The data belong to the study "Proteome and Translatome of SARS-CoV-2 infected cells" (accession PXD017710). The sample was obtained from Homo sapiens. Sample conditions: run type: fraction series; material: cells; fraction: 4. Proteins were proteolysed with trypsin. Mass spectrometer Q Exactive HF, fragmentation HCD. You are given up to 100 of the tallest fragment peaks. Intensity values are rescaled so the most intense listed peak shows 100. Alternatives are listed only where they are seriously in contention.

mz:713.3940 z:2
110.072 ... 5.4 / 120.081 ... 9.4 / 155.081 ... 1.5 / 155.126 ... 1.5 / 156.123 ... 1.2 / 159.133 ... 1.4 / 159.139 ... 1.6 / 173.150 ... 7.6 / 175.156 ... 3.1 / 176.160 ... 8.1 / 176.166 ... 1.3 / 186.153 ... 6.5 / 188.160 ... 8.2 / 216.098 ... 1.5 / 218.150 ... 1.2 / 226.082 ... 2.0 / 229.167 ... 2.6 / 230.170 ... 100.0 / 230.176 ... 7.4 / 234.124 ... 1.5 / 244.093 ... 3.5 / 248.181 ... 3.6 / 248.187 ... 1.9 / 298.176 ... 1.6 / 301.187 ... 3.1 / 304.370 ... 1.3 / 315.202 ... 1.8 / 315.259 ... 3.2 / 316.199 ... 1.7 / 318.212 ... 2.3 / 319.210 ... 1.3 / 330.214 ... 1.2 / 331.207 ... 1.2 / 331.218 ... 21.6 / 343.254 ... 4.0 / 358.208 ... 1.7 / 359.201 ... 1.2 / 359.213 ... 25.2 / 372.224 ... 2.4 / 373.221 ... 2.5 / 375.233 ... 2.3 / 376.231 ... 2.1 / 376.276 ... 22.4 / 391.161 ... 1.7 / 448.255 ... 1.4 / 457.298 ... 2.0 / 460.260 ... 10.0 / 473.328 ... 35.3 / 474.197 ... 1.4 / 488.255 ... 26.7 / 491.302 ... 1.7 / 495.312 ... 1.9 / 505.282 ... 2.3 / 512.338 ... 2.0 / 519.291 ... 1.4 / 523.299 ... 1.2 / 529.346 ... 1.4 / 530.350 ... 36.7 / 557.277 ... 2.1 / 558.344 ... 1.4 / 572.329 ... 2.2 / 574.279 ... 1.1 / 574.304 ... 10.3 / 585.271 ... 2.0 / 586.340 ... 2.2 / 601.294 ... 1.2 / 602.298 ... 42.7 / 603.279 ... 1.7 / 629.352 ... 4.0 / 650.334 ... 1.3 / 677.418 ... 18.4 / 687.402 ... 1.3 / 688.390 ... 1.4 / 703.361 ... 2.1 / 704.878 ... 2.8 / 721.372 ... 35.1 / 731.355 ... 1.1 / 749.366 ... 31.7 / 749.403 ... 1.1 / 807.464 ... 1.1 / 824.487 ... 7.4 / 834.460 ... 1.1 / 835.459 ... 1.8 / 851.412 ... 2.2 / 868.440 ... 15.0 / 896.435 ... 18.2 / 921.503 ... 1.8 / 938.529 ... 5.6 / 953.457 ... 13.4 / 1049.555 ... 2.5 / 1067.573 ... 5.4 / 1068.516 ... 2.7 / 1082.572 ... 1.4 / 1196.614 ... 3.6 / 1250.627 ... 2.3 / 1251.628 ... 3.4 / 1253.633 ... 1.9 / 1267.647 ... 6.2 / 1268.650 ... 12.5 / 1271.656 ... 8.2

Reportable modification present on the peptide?
Yes. Modification entry: a TMT 6/10/11-plex tag on the N-terminus and a TMT 6/10/11-plex tag on K8.

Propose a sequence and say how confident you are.
[+229.1629]-EENFFGPK[+229.1629], probability 0.99

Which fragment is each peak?
imm. F: 120.081
int(GP): 155.081
int(EN-CO): 216.098
int(EN-H2O): 226.082
tag ion: 230.170
int(EN): 244.093
a1: 331.218
b1: 359.213
y1: 376.276
int(ENF): 391.161
a2: 460.260
y2: 473.328
b2: 488.255
y3-H2O: 512.338
y3: 530.350
a3: 574.304
b3-NH3: 585.271
b3: 602.298
y4: 677.418
prec-NH3^2: 704.878
a4: 721.372
b4-H2O: 731.355
b4: 749.366
y5-NH3: 807.464
y5: 824.487
a5: 868.440
b5: 896.435
y6-NH3: 921.503
y6: 938.529
b6: 953.457
y7-H2O: 1049.555
y7: 1067.573

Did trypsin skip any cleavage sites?
No missed sites.

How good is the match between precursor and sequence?
Taking 713.3926 as the calculated m/z, the error equals +2.0 ppm.